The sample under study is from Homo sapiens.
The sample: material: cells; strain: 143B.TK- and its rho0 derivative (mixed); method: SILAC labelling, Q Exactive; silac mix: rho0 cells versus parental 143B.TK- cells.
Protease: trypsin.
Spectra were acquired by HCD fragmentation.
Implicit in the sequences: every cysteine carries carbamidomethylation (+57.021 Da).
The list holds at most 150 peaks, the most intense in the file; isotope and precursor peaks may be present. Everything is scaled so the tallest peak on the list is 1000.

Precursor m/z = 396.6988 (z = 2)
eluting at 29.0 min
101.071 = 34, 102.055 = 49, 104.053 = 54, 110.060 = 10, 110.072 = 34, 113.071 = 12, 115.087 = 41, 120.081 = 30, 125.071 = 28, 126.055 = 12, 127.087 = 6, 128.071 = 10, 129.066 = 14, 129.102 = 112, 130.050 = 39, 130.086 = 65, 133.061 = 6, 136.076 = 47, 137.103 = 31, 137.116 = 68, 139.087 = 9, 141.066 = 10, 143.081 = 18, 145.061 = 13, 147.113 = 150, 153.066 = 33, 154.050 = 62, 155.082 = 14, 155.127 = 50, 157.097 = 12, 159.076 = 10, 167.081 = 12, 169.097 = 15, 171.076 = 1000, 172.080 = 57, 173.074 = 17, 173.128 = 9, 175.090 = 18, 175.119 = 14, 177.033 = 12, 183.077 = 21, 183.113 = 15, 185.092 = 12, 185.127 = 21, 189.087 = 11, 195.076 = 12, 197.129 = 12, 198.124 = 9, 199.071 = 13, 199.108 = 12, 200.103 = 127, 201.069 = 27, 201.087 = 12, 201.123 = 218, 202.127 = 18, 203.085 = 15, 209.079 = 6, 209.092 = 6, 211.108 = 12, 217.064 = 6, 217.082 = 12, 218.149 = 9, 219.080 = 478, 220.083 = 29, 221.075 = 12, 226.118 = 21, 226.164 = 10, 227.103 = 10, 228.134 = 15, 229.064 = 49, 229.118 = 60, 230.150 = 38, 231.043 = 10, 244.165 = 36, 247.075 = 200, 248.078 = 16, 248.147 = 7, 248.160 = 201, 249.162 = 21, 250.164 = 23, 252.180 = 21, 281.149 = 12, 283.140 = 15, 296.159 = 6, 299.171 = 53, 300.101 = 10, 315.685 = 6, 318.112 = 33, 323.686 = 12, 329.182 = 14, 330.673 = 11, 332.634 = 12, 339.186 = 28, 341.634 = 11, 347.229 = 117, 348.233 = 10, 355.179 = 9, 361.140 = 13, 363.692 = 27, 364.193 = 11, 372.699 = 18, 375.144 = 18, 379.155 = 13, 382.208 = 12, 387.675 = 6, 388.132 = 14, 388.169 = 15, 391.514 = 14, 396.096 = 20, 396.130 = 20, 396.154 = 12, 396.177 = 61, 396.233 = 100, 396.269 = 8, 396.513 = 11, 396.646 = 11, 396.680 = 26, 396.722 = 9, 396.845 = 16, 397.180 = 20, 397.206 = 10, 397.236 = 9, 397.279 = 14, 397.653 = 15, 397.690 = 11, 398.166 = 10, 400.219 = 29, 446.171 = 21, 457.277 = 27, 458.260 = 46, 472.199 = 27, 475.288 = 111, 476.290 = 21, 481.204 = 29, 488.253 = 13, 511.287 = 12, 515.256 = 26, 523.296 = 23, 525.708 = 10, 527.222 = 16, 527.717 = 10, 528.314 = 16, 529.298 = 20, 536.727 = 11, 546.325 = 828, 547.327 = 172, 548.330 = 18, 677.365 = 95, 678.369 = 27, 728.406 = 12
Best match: N[Deamidated]MAQVTK, 0.99
Theoretical neutral mass: 791.3847 Da | Precursor error: -2.1 ppm | Explained intensity: 54% | Source protein: Charged multivesicular body protein 1a (CHMP1A, Q9HD42) | Observed mass: 791.383 Da
Fragment assignments: [(147.113, "y1"), (248.160, "y2"), (347.229, "y3"), (475.288, "y4"), (546.325, "y5"), (677.365, "y6"), (339.186, "y6++"), (247.075, "b2"), (318.112, "b3"), (446.171, "b4"), (129.102, "y1-H2O"), (130.086, "y1-NH3"), (230.150, "y2-H2O"), (457.277, "y4-H2O"), (458.260, "y4-NH3"), (528.314, "y5-H2O"), (529.298, "y5-NH3"), (330.673, "y6-NH3++"), (229.064, "b2-H2O"), (300.101, "b3-H2O"), (219.080, "a2"), (173.128, "internal VT-CO"), (175.090, "internal MA-CO"), (183.113, "internal VT-H2O"), (200.103, "internal AQ"), (201.123, "internal VT"), (203.085, "internal MA"), (228.134, "internal QV"), (299.171, "internal AQV"), (329.182, "internal QVT"), (400.219, "internal AQVT"), (101.071, "imm(Q)"), (104.053, "imm(M)"), (202.127, "internal VT M+1"), (220.083, "a2 M+1"), (248.078, "b2 M+1"), (249.162, "y2 M+1"), (348.233, "y3 M+1"), (476.290, "y4 M+1"), (547.327, "y5 M+1"), (548.330, "y5 M+2"), (678.369, "y6 M+1")]